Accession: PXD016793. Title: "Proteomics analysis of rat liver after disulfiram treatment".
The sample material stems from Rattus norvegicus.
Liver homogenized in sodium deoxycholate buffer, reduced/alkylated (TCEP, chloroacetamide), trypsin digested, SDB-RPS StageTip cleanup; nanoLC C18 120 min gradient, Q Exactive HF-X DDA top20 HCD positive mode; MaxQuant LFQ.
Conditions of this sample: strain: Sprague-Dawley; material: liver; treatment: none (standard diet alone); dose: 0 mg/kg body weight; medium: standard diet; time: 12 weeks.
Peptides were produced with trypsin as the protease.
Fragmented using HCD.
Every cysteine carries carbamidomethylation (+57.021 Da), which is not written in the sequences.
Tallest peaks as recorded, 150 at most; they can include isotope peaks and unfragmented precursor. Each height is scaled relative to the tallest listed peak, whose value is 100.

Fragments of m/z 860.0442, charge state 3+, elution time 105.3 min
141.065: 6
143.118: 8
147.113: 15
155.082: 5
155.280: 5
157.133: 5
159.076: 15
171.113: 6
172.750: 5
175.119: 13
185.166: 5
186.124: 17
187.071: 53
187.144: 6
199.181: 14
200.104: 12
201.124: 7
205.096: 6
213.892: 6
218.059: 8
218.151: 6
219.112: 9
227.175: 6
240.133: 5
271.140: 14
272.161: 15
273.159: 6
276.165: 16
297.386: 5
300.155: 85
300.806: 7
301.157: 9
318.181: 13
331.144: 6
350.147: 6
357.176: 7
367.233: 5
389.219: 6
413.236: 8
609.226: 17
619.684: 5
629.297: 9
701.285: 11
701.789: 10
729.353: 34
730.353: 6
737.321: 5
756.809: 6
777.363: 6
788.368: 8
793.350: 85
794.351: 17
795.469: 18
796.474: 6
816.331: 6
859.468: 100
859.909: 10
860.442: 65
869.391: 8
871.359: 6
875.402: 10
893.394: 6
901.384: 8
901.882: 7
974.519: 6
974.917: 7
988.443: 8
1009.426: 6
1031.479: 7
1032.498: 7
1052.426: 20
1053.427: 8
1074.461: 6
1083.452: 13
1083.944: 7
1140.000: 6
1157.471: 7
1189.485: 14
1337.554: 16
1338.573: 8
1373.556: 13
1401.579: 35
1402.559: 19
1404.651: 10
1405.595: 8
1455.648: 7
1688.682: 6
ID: GELLGCFGLTEPN(+0.98)HGSDPGSM(+15.99)ETR
Match confidence: 65%
Other possibilities: GELLGCFGLTEPN(+0.98)HGSDP(+15.99)GSMETR [35%]
The fragments leave the site open.
Protein's organism: Rattus norvegicus
Fragment annotation for the first candidate: 793.350 y7; 300.155 b3; 187.071 b2; 1401.579 y13; 729.353 y7-CH4SO; 1052.426 y10; 794.351 y7 M+1; 609.226 internal-PN(+0.98)HGSD; 276.165 y2; 272.161 a3; 159.076 a2; 199.181 internal-LL-CO; 1189.485 y11; 318.181 internal-FGL; 1083.452 y20++; 175.119 y1; 701.285 y13++; 701.789 y13++ M+1; 301.157 b3 M+1; 218.059 internal-GC; 901.384 y17++; 413.236 b4; 1053.427 y10 M+1; 143.118 internal-LG-CO; 869.391 y17-CH4SO++; 974.917 y18++; 901.882 y17++ M+1; 1083.944 y20++ M+1; 1140.000 y21++; 171.113 internal-LG; 730.353 y7-CH4SO M+1; 777.363 b7; 331.144 internal-LGC; 350.147 internal-PN(+0.98)H; 205.096 internal-FG; 227.175 internal-LL; 756.809 y14-H2O++; 816.331 y15++; 893.394 b17++; 155.082 internal-PG